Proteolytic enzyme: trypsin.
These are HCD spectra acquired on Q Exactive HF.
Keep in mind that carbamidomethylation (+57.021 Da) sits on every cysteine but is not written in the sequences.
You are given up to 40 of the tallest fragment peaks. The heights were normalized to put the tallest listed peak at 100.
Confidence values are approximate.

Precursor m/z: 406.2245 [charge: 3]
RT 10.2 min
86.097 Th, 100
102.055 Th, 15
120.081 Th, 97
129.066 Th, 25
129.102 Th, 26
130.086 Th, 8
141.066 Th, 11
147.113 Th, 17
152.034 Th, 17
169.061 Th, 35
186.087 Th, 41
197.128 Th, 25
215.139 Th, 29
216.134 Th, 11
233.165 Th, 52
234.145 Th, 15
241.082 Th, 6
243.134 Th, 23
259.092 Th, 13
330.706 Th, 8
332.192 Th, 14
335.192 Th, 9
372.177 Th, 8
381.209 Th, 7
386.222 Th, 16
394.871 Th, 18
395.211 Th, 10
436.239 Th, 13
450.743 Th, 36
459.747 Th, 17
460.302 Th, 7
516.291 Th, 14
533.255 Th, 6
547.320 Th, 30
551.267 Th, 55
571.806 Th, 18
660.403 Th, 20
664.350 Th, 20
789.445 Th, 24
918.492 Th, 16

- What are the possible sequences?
  GQIEELSKNAK - 99%

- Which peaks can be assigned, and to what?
  86.10 -> immonium L/I, 102.06 -> immonium E, 129.10 -> y1-H2O, 130.09 -> y1-NH3, 147.11 -> y1, 169.06 -> b2-NH3, 186.09 -> b2, 215.14 -> int. IE-CO, 216.13 -> int. SK, 241.08 -> int. EE-H2O, 243.13 -> int. IE, 259.09 -> int. EE, 330.71 -> y6^2+, 332.19 -> y3, 372.18 -> int. IEE, 386.22 -> y7-H2O^2+, 450.74 -> y8-H2O^2+, 459.75 -> y8^2+, 516.29 -> y9^2+, 547.32 -> y5, 571.81 -> y10-NH3^2+, 660.40 -> y6, 789.45 -> y7, 918.49 -> y8

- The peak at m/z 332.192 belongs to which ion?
  m/z 332.192, ion y3, the last 3 residues (NAK), charge 1+.